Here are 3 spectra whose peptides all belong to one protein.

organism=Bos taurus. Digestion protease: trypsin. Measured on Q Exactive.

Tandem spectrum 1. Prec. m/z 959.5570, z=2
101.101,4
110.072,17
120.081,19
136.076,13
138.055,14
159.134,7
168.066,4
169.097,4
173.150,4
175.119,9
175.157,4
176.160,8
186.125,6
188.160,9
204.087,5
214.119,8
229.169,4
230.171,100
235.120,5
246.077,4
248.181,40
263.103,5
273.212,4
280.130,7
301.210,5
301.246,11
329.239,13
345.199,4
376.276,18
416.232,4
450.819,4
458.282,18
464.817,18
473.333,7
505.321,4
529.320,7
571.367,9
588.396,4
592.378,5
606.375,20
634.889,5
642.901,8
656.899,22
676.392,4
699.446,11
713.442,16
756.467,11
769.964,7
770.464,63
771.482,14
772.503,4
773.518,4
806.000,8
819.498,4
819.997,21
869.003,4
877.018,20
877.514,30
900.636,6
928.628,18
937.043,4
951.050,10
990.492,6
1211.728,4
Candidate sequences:
1) (tmt)-VELK(tmt)PGETLNVNF	0.99
Peak annotations:
mz,ion
120.081,imm(F)
230.171,tag ion
263.103,y2-17
280.130,y2
301.246,a1
329.239,b1
458.282,b2
571.367,b3
606.375,b7^2
656.899,b8^2
713.442,b9^2
770.464,b10^2
819.997,b11^2
877.018,b12^2
877.514,b12^2 M+1
900.636,a4
928.628,b4
951.050,parent-17^2
990.492,y9

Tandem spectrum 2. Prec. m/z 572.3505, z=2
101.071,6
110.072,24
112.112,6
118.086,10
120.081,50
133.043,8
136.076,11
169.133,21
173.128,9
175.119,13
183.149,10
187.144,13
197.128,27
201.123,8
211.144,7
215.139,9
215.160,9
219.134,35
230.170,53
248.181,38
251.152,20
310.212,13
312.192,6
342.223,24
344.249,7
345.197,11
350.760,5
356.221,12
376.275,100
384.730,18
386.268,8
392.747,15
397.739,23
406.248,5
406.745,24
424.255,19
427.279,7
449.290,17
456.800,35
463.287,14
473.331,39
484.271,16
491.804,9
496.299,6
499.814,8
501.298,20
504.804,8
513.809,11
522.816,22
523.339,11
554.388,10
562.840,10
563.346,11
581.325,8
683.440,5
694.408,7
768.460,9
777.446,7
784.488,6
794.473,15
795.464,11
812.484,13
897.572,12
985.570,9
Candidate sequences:
1) (tmt)-RDPLTITV	0.99
Peak annotations:
mz,ion
118.086,y1
201.123,y2-18
219.134,y2
230.170,tag ion
312.192,internal PLT
356.221,b4^2
386.268,b1
397.739,b5-18^2
406.745,b5^2
463.287,b6^2
484.271,b2-17
501.298,b2
504.804,b7-18^2
513.809,b7^2
563.346,parent-18^2
581.325,b3-17
694.408,b4-17
784.488,a5
794.473,b5-18
812.484,b5

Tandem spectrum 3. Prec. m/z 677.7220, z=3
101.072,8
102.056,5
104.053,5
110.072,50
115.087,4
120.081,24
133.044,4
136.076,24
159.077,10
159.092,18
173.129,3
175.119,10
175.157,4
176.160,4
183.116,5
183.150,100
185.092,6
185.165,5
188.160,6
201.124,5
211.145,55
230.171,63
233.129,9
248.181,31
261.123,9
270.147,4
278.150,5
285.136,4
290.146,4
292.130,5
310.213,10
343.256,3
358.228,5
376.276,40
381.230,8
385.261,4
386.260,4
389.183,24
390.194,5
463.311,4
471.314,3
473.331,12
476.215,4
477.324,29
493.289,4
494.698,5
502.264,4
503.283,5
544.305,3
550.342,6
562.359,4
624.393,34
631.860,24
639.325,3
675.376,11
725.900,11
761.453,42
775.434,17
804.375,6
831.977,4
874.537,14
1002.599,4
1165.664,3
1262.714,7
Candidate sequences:
1) TGIPIVTSPYQIHFTK(tmt)	0.99
Peak annotations:
mz,ion
101.072,imm(Q)
110.072,imm(H)
120.081,imm(F)
136.076,imm(Y)
159.077,b2
173.129,internal VT-28
183.150,internal IP-28
185.092,internal SP
201.124,internal VT
211.145,internal IP
230.171,tag ion
233.129,internal PY-28
261.123,internal PY
285.136,internal HF
292.130,internal YQ
310.213,internal PIV
376.276,y1
381.230,y4^2
389.183,internal PYQ
476.215,internal SPYQ
477.324,y2
493.289,y6-17^2
502.264,internal PYQI
624.393,y3
631.860,y8^2
639.325,internal PYQIH
675.376,y9^2
725.900,y10^2
761.453,y4
775.434,y11^2
831.977,y12^2
874.537,y5
1002.599,y6
1165.664,y7
1262.714,y8

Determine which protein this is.
Complement C3 (C3, Q2UVX4).